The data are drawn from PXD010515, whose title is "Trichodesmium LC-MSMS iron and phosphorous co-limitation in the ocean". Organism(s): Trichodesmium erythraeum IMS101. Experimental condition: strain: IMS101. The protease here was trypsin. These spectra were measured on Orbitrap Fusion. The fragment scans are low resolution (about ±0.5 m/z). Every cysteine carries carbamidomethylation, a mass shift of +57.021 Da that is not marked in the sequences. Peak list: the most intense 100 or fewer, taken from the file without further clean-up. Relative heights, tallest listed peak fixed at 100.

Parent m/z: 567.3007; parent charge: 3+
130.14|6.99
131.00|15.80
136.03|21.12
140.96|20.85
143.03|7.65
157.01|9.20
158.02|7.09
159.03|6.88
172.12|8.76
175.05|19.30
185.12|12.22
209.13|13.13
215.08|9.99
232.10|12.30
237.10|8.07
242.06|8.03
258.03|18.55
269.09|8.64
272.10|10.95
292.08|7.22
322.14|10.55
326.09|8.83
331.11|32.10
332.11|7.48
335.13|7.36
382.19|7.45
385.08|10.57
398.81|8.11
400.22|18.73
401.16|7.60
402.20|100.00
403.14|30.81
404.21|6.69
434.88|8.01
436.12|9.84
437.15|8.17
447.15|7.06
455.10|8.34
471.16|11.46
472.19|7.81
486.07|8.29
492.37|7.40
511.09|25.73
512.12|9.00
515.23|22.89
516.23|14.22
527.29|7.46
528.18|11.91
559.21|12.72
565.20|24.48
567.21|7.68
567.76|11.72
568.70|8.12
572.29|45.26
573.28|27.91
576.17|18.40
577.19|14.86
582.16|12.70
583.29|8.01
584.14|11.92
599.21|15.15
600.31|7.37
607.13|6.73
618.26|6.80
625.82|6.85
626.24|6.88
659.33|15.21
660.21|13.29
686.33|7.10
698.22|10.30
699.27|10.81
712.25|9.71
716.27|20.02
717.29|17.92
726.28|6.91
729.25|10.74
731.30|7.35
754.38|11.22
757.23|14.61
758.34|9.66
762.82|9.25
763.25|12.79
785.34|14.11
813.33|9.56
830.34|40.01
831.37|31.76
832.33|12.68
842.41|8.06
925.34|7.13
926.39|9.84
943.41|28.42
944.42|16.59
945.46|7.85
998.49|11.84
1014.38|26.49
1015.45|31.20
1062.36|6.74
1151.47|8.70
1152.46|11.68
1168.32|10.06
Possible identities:
  GTQYVHALNGSGLAVGR (prob. 0.99)
Modifications: none | Elemental formula: C73H118N24O23 | Error: +0.1 ppm | Matched intensity: 42% | Cleavages seen: 14 of 16 | Source protein: Serine--tRNA ligase (serS, Q10YR2) | Position in protein: 378-394 | Observed mass: 1698.880 Da | Order not shown by the fragments: G1-T2, Q3-Y4
Annotation: 131.00 (a2), 136.03 (immonium Y), 140.96 (b2-18), 157.01 (y1-18), 159.03 (b2), 175.05 (y1), 232.10 (y2), 331.11 (y3), 385.08 (y4-17), 402.20 (y4), 403.14 (y4 iso1), 436.12 (b8^2), 515.23 (y5), 565.20 (b11^2), 572.29 (y6), 576.17 (y12^2), 626.24 (y13^2), 659.33 (y7), 686.33 (b6), 716.27 (y8), 729.25 (a7), 757.23 (b7), 763.25 (b16^2), 830.34 (y9), 943.41 (y10), 944.42 (y10 iso1), 1151.47 (y12)